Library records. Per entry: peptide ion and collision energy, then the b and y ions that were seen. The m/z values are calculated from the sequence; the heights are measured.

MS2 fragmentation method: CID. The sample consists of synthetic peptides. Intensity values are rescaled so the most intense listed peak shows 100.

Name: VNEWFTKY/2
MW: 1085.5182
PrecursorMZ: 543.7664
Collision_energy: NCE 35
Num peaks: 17
182.081 72 y1
214.119 22 b2
279.650 2 y4 2+
310.176 28 y2
343.161 18 b3
411.224 26 y3
437.211 3 y6 2+
453.229 73 b7 2+
494.232 7 y7 2+
529.241 26 b4
558.292 34 y4
676.309 29 b5
744.372 36 y5
777.357 34 b6
873.414 50 y6
905.452 100 b7
987.457 11 y7

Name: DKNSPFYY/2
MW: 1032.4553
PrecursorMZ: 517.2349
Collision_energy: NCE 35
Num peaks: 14
182.081 50 y1
244.129 6 b2
345.145 53 y2
358.172 4 b3
426.698 42 b7 2+
445.204 55 b4
459.721 14 y7 2+
492.213 9 y3
542.257 6 b5
589.266 74 y4
676.298 20 y5
689.325 54 b6
790.341 14 y6
852.389 100 b7

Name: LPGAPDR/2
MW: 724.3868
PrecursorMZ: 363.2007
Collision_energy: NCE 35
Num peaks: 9
175.119 2 y1
211.144 6 b2
306.659 100 y6 2+
339.203 4 b4
387.199 8 y3
458.236 1 y4
515.257 23 y5
551.282 2 b6
612.310 5 y6

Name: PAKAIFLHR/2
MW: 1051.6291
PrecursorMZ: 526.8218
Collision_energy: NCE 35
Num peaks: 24
169.097 5 b2
175.119 30 y1
241.160 3 b5 2+
286.669 4 y4 2+
297.192 33 b3
312.178 14 y2
314.694 4 b6 2+
343.211 2 y5 2+
368.229 38 b4
371.237 2 b7 2+
378.729 5 y6 2+
425.262 26 y3
439.766 7 b8 2+
442.777 100 y7 2+
478.295 30 y8 2+
481.313 50 b5
572.330 74 y4
628.382 16 b6
685.414 78 y5
741.466 21 b7
756.452 95 y6
878.525 25 b8
884.547 19 y7
955.584 5 y8

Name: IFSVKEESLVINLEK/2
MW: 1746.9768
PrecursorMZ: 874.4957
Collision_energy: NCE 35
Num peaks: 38
261.160 4 b2
276.155 6 y2
348.192 12 b3
389.239 12 y3
414.763 1 y7 2+
447.260 6 b4
458.279 3 y8 2+
460.740 1 b8 2+
503.282 37 y4
517.282 3 b9 2+
566.816 7 b10 2+
575.355 4 b5
587.322 9 y10 2+
616.366 57 y5
623.358 3 b11 2+
651.369 34 y11 2+
680.380 6 b12 2+
700.903 13 y12 2+
704.398 21 b6
715.435 37 y6
736.922 16 b13 2+
744.419 63 y13 2+
817.954 25 y14 2+
828.519 25 y7
833.440 27 b7
915.551 42 y8
920.472 10 b8
1033.556 22 b9
1044.594 48 y9
1132.625 36 b10
1173.636 100 y10
1245.709 28 b11
1301.731 55 y11
1359.752 9 b12
1400.800 7 y12
1472.836 7 b13
1487.832 10 y13
1601.879 7 b14

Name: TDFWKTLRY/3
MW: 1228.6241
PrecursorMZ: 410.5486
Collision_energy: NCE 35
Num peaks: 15
182.081 1 y1
217.082 12 b2
276.661 3 y4 2+
338.182 2 y2
339.666 2 b5 2+
340.708 2 y5 2+
364.150 2 b3
433.748 10 y6 2+
451.266 4 y3
507.282 100 y7 2+
524.782 2 b8 2+
550.230 2 b4
552.314 6 y4
564.795 18 y8 2+
680.409 2 y5

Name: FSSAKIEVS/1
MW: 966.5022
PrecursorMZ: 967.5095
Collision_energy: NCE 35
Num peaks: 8
393.177 1 b4
521.272 6 b5
575.340 2 y5
634.356 22 b6
646.377 1 y6
733.409 3 y7
763.398 22 b7
862.467 100 b8

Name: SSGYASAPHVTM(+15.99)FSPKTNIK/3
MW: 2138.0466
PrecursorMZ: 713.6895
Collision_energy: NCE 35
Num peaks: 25
232.093 2 b3
350.721 1 y6 2+
395.156 5 b4
429.691 3 b9 2+
466.193 5 b5
467.771 3 y8 2+
541.289 1 y9 2+
553.225 4 b6
591.813 3 y10 2+
624.262 7 b7
641.347 4 y11 2+
676.801 3 b13 2+
700.435 7 y6
758.403 96 y13 2+
787.467 2 y7
793.922 32 y14 2+
837.438 84 y15 2+
872.956 100 y16 2+
934.536 1 y8
940.436 2 b18 2+
954.488 12 y17 2+
957.442 2 b10
982.999 29 y18 2+
996.978 4 b19 2+
1182.619 2 y10